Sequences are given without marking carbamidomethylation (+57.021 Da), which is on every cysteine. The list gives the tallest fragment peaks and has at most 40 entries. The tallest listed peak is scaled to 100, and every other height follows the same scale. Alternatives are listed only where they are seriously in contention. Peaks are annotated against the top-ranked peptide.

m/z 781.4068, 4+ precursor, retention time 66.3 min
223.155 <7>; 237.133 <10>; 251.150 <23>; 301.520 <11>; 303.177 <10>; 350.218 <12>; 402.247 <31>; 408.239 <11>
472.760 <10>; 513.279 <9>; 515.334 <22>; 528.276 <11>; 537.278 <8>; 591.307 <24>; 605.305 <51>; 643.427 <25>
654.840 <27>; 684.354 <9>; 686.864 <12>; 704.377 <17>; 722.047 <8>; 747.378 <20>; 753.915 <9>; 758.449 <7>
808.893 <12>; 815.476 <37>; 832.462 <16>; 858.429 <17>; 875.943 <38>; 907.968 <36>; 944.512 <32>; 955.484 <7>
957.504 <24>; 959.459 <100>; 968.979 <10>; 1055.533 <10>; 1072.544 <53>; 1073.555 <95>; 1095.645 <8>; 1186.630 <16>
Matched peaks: 959.459 [b8] | 1073.555 [y9] | 1072.544 [b9] | 605.305 [b10++] | 875.943 [b15++] | 815.476 [y7] | 907.968 [y15++] | 944.512 [y8] | 402.247 [y3] | 654.840 [b11++] | 643.427 [y5] | 957.504 [y16++] | 251.150 [internal LH] | 515.334 [y4] | 747.378 [b6] | 704.377 [b12++] | 858.429 [y14++] | 1186.630 [y10] | 350.218 [internal LHV] | 686.864 [y11++] | 808.893 [y13++] | 528.276 [y9-H2O++] | 408.239 [y7++] | 472.760 [y8++] | 968.979 [b16++] | 303.177 [y2] | 237.133 [internal HV] | 1055.533 [b9-NH3] | 684.354 [y17+++] | 513.279 [b4] | 753.915 [b13++] | 722.047 [y18+++] | 537.278 [y9++] | 223.155 [internal LH-CO] | 758.449 [y6]
Top hit: IQRDSFPDLHVVVEDWIEEGDKIVQR [0.99]
Modifications: none | Elemental formula: C139H216N38O44 | Monoisotopic mass: 3121.5833 Da | Mass error: +4.7 ppm | Bond coverage: 18 of 25

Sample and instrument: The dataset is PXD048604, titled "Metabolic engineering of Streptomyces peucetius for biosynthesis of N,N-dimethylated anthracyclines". Species sampled: Streptomyces peucetius subsp. caesius. Proteolysis: trypsin. Acquisition: HCD on Q Exactive HF.